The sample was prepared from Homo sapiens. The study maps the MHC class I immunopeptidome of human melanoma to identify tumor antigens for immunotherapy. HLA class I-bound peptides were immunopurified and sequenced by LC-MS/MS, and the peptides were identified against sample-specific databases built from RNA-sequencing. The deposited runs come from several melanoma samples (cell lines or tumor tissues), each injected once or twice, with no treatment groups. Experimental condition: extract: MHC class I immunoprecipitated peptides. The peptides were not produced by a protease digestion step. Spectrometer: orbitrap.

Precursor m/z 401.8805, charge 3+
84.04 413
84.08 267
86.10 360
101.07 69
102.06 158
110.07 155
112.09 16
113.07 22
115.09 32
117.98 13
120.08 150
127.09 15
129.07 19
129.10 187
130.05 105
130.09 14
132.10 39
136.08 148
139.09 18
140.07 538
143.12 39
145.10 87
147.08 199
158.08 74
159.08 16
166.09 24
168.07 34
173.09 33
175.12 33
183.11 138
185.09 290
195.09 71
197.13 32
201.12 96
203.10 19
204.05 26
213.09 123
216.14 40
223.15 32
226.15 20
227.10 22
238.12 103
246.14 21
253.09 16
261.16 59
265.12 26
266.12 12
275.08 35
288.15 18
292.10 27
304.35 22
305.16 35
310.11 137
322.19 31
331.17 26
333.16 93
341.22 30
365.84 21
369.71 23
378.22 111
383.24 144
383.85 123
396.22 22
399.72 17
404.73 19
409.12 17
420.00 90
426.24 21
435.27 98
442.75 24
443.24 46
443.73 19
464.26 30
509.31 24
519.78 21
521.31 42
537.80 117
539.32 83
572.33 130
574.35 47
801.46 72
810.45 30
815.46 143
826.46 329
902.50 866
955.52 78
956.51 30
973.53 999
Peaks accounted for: {"immonium E-18": 84.04, "immonium L/I": 86.10, "a1": 102.06, "immonium H": 110.07, "immonium R-17": 112.09, "immonium F": 120.08, "int. TA-28": 145.10, "int. AS": 159.08, "y1": 166.09, "int. TA": 173.09, "a2": 203.10, "b2-18": 213.09, "y2-17": 305.16, "y2": 322.19, "int. SSR": 331.17, "y6-17^2+": 399.72, "y3": 435.27, "y7-18^2+": 442.75, "y7-17^2+": 443.24, "b9^2+": 519.78, "y9^2+": 537.80, "y4": 572.33, "y6": 815.46, "y7": 902.50, "y8-18": 955.52, "y8-17": 956.51, "y8": 973.53}
Best candidate: ETASSRHLRF 0.99
Modifications: none
Elemental formula: C51H82N18O16
Theoretical neutral mass: 1202.6156 Da
Precursor error: +3.4 ppm
Share of listed intensity explained: 48%
Bond coverage: 8 of 9
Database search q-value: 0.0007
From protein: Leucine zipper protein 1 (LUZP1, Q86V48)
Species: Homo sapiens
Precursor neutral mass: 1202.620 Da
Residues whose order the peaks leave open: S5-R6